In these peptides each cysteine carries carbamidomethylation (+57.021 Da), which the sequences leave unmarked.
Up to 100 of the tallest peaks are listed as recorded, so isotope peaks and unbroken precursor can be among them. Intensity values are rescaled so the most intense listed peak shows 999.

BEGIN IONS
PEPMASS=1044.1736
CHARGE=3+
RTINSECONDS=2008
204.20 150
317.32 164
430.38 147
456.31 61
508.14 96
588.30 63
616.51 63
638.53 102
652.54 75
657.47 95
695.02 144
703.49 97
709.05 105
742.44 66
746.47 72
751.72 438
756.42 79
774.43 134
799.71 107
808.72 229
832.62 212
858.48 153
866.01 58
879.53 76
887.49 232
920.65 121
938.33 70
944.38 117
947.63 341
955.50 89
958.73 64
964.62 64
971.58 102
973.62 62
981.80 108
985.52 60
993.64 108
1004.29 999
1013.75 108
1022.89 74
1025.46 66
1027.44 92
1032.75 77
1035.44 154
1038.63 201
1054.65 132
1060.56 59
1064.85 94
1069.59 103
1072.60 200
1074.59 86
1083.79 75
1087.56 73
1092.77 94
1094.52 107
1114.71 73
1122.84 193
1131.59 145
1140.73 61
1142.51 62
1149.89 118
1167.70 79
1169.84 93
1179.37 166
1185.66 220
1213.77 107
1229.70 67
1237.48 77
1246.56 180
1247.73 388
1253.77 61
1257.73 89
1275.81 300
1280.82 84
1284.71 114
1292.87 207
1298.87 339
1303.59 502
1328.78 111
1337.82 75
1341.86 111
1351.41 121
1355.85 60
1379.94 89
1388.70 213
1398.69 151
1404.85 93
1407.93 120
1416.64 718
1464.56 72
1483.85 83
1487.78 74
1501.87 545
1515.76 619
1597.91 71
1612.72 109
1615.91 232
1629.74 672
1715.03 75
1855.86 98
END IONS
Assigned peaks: y2 (204.20), y3 (317.32), y4 (430.38), y6 (616.51), y12^2 (638.53), b12^2 (652.54), y7 (703.49), b13^2 (709.05), y14-H2O^2 (742.44), a7 (746.47), y14^2 (751.72), b7-H2O (756.42), b7 (774.43), y15-H2O^2 (799.71), y15^2 (808.72), y8 (832.62), y24^3 (866.01), b8 (887.49), y9 (947.63), b9-NH3 (985.52), y28^3 (1025.46), prec-H2O^3 (1038.63), b20-H2O^2 (1083.79), b20^2 (1092.77), y21^2 (1122.84), b10 (1131.59), y22^2 (1179.37), b11 (1246.56), y23^2 (1247.73), y12 (1275.81), b24-H2O^2 (1292.87), b12 (1303.59), b25^2 (1351.41), y25^2 (1379.94), a13 (1388.70), b13-H2O or b26-H2O^2 (1398.69), y13 (1404.85), b26^2 (1407.93), b13 (1416.64), b28-H2O^2 or y14-H2O (1483.85), y14 (1501.87), b14 (1515.76), y15-H2O (1597.91), b15-NH3 (1612.72), y15 (1615.91), b15 (1629.74), y16 (1715.03), b17 (1855.86)
Top hit: GEDAYTHLDEDGLVNPETKVDESSVLLGK
How sure: 0.99
Modifications: none
Elemental formula: C134H212N34O52
Error: -0.0 ppm
Intensity explained: 61%
Bond coverage: 21 of 28
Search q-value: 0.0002
Order taken from the database: E2-A4, D9-E10, T18-V20, S24-V25, G28-K29

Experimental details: Experimental condition: run type: fraction series; organism: Candidatus Nanohaloarchaeum antarcticus with Halorubrum lacusprofundi (enrichment co-culture); material: cells (whole cell protein extract); extract: SDS-PAGE gel slice, in-gel trypsin digest; fraction: gel slice 52-95 kDa. Proteins were subjected to digestion with trypsin. Data acquired on Orbitrap Fusion Lumos. Fragments were measured at unit resolution, so match them within 0.5 m/z.